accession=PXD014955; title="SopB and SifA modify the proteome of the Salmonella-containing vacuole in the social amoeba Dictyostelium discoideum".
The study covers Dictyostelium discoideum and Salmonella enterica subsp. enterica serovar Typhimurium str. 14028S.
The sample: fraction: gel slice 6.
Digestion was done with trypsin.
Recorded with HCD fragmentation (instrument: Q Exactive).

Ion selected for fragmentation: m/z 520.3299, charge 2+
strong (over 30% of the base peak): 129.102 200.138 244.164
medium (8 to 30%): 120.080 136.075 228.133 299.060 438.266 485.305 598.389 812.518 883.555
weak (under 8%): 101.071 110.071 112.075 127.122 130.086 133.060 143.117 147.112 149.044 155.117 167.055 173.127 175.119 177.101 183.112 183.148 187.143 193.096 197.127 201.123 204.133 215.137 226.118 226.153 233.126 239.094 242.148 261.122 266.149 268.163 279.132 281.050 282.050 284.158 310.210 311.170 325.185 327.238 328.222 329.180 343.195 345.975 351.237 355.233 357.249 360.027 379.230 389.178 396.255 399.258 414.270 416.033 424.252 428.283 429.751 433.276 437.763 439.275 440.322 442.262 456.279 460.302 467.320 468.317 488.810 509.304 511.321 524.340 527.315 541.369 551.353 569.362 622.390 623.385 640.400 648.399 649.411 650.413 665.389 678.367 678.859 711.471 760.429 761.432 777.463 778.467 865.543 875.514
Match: (cam)-VATLLAGLPK - 0.85
Modified residues: carbamidomethylation on the N-terminus; Formula: C48H86N12O13; Explained intensity: 65%; Backbone bonds with an ion: 9 of 9; Source protein: acetyl-CoA C-acyltransferase (DDB_G0274339, Q86IY4); Measured neutral mass: 1038.645 Da; Order taken from the database: none
Peak assignments: 129.102 is a1 | 130.086 is y1-NH3 | 147.112 is y1 | 187.143 is int. TL-CO | 197.127 is int. TL-H2O | 200.138 is a2 | 215.137 is int. TL | 226.153 is y2-H2O | 228.133 is b2 | 242.148 is int. LAG | 244.164 is y2 | 268.163 is int. GLP | 310.210 is int. TLL-H2O | 311.170 is b3-H2O | 328.222 is int. TLL | 329.180 is b3 | 355.233 is int. LLAG | 357.249 is y3 | 396.255 is y4-H2O | 399.258 is int. ATLL | 414.270 is y4 | 424.252 is b4-H2O | 433.276 is y9-H2O 2+ | 442.262 is b4 | 485.305 is y5 | 511.321 is precursor-H2O 2+ | 598.389 is y6 | 665.389 is b7-H2O | 711.471 is y7 | 812.518 is y8 | 865.543 is y9-H2O | 883.555 is y9